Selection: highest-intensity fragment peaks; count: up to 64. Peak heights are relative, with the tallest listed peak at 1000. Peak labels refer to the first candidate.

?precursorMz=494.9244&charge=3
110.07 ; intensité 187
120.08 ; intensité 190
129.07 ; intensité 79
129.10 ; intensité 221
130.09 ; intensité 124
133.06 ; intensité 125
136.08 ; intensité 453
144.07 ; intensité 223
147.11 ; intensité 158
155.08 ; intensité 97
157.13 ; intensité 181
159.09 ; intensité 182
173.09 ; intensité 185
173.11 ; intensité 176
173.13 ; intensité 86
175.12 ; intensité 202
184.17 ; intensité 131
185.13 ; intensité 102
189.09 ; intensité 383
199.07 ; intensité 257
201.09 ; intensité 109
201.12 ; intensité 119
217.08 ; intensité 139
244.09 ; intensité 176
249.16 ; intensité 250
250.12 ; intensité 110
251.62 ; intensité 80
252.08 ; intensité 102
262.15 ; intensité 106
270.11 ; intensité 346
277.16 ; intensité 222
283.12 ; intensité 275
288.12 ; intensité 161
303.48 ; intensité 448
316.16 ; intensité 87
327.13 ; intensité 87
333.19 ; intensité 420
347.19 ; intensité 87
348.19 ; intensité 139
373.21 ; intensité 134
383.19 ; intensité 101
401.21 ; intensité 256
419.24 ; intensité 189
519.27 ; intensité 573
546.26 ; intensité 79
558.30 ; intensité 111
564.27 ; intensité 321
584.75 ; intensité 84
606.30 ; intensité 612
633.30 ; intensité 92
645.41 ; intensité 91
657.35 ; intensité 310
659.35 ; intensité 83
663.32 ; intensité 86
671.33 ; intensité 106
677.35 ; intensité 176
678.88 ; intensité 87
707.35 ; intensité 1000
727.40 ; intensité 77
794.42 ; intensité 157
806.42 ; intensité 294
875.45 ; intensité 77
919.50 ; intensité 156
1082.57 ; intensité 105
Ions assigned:
  175.12 y1 +R
  262.15 y2 +S
  333.19 y3 +A
  519.27 y4 +W
  606.30 y5 +S
  707.35 y6 +T
  806.42 y7 +V
  919.50 y8 +L
  1082.57 y9 +Y
  217.08 b2 +DT
  288.12 b3 +A
  401.21 b4 +I
  564.27 b5 +Y
  677.35 b6 +L
  316.16 y3-17
  251.62 y4-17^2+
  199.07 b2-18
  270.11 b3-18
  383.19 b4-18
  546.26 b5-18
  659.35 b6-18
  189.09 a2
  373.21 a4
  155.08 internal-TA-18
  157.13 internal-AI-28
  173.09 internal-TA
  173.13 internal-VT-28
  185.13 internal-AI
  201.12 internal-VT
  249.16 internal-IY-28
  277.16 internal-IY
  348.19 internal-AIY
  136.08 imm. Y
  159.09 imm. W
Best hit: DTAIYLVTSWASR
ID confidence: 99%
Also possible: none
Theoretical neutral mass: 1481.7514 Da | Explained intensity: 64% | Protein match: Exportin-2 (Cse1, Q9XZU1) | Species: Drosophila melanogaster | Stretches of unproven order: D1-T2

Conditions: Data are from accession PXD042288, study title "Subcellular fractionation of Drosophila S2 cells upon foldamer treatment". Sample: Drosophila melanogaster. Conditions of this sample: material: cultured cells; medium: Schneider's Drosophila medium; time: 48 h. Protein cleavage by trypsin. The peptide ions were fragmented by HCD; the mass spectrometer was Q Exactive HF.